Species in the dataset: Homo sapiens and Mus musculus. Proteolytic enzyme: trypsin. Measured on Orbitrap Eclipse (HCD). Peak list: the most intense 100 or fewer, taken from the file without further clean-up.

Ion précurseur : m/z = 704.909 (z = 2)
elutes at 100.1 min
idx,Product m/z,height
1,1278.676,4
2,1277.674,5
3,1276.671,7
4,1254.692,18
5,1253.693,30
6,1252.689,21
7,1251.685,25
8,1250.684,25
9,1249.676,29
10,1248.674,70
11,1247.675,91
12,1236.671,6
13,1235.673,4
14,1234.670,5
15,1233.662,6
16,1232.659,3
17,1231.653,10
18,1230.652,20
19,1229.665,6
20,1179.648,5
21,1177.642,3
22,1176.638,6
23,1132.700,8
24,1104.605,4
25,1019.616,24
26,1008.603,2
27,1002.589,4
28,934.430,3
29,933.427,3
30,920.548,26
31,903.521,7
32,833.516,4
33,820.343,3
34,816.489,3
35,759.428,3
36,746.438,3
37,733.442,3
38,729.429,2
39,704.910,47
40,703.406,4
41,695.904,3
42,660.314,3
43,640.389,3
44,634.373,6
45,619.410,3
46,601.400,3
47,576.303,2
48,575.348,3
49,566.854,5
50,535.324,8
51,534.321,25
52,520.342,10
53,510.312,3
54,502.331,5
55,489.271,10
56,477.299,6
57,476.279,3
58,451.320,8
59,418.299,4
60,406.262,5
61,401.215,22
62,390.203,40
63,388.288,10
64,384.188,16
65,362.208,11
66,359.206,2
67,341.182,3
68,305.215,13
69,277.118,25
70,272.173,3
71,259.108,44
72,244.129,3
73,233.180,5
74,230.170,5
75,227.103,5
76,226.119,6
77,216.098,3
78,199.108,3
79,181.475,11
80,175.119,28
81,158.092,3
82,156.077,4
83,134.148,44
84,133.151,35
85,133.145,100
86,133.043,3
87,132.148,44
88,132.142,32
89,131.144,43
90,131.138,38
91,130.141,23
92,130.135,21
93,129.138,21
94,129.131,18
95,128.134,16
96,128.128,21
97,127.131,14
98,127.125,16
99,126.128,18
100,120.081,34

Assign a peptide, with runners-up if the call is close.
- [Acetyl]-SFLVSK[TMTpro]PER: near certain, 99%

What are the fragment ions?
ion	m/z
Imm-F	120.08
reporter	126.13
reporter	127.13
reporter	127.13
reporter	128.13
reporter	128.13
reporter	129.13
reporter	129.14
reporter	130.14
reporter	130.14
reporter	131.14
reporter	131.14
reporter	132.14
reporter	132.15
reporter	133.15
reporter	133.15
reporter	134.15
y1-NH3	158.09
y1	175.12
internal PE-CO	199.11
internal PE	227.10
b2-H2O	259.11
b2	277.12
whole tag	305.22
a3	362.21
y3-NH3	384.19
b3	390.20
y3	401.22
b4	489.27
internal SK[TMTpro]-H2O	502.33
y6++	510.31
internal SK[TMTpro]	520.34
y7++	566.85
b5	576.30
internal VSK[TMTpro]-H2O	601.40
internal VSK[TMTpro]	619.41
y8++	640.39
precursor-H2O++	695.90
precursor++	704.91
internal SK[TMTpro]PE	746.44
y4-NH3	816.49
y4	833.52
y5-NH3	903.52
y5	920.55
y6-NH3	1002.59
b6	1008.60
y6	1019.62
y7	1132.70